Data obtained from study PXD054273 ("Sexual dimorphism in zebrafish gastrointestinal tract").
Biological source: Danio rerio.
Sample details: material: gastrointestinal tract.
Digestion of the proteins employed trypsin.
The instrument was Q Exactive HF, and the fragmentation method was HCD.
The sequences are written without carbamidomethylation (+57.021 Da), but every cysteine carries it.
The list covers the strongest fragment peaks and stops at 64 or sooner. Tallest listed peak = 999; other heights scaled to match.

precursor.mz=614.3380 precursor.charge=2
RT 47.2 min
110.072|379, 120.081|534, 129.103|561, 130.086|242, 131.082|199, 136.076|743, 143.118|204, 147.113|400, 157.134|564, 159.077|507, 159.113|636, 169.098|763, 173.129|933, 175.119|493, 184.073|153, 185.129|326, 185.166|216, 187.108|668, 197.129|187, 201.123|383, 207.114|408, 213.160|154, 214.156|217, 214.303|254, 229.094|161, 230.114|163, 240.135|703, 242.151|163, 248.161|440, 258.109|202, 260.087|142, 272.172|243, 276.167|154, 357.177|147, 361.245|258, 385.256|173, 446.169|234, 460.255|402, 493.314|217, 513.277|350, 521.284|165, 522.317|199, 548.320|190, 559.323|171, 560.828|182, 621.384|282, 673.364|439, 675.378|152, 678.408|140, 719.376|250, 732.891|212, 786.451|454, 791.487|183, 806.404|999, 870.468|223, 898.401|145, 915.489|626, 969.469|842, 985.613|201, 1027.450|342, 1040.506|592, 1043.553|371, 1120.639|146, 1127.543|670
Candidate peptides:
  ALQELNVGLDR | 0.99
Modified residues: none | Molecular formula: C52H90N16O18 | Calculated mass: 1226.6619 Da | Precursor mass error: -0.4 ppm | Explained intensity: 19% | Bonds covered: 7 of 10 | Protein: Protein HGH1 homolog (hgh1, Q6DGR4) | Organism: Danio rerio | Observed mass: 1226.661 Da
Fragment annotation:
ion	m/z
y8	915.489
a2	157.134
y1	175.119
y7	786.451
y6	673.364
y4	460.255
y9	1043.553
y9-H2O(2+)	513.277
b2	185.129
y5	559.323